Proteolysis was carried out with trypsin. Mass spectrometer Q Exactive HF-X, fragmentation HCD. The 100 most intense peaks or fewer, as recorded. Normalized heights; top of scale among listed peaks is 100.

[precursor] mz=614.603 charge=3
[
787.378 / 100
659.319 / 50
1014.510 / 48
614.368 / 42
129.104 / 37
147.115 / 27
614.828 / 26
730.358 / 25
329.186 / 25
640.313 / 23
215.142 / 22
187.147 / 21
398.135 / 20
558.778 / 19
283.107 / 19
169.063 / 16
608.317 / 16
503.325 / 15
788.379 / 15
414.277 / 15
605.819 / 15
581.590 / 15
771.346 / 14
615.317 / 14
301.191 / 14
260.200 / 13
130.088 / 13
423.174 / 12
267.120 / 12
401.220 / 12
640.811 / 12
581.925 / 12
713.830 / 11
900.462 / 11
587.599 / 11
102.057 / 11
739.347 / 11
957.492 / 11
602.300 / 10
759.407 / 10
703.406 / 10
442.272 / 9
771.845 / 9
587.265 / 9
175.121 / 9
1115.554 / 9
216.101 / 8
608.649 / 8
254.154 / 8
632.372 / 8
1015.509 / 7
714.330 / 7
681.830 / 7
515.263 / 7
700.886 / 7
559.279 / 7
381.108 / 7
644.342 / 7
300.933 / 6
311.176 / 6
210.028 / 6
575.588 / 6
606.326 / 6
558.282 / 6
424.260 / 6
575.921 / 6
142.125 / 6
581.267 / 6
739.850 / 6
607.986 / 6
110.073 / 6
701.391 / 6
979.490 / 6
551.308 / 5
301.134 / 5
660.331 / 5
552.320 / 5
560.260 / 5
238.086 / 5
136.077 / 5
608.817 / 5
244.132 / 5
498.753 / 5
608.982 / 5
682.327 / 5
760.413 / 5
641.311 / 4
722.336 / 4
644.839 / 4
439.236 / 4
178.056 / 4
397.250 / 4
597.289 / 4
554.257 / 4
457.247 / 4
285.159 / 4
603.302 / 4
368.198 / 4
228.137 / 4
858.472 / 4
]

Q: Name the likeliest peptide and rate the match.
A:
  EGNDM(ox)YHEM(ox)AESGVLK (high, 99%)

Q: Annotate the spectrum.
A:
147.115,y1 +K
260.200,y2 +L
503.325,y5 +SGV
632.372,y6 +E
703.406,y7 +A
979.490,y9 +EM(ox)
558.778,y10 2+ +H
640.313,y11 2+ +Y
713.830,y12 2+ +M(ox)
771.346,y13 2+ +D
129.104,y1-H2O
130.088,y1-NH3
681.830,y12-CH4SO 2+
739.347,y13-CH4SO 2+
169.063,b2-H2O
283.107,b3-H2O
398.135,b4-H2O
102.057,a1
244.132,internal-SGV
110.073,immonium H
136.077,immonium Y
559.279,y10 2+ isotope
640.811,y11 2+ isotope
641.311,y11 2+ 2nd isotope
682.327,y12-CH4SO 2+ isotope
714.330,y12 2+ isotope
739.850,y13-CH4SO 2+ isotope
771.845,y13 2+ isotope
Probably co-isolated: LTGGLGAGSNPER/2 at m/z 614.83, with y1 175.121, b2 215.142, b4 329.186, y3 401.220, b5 442.272, y4 515.263, y5 602.300, y6 659.319, y7 730.358, y8 787.378, y9 900.462, y10 957.492, y11 1014.510, y12 1115.554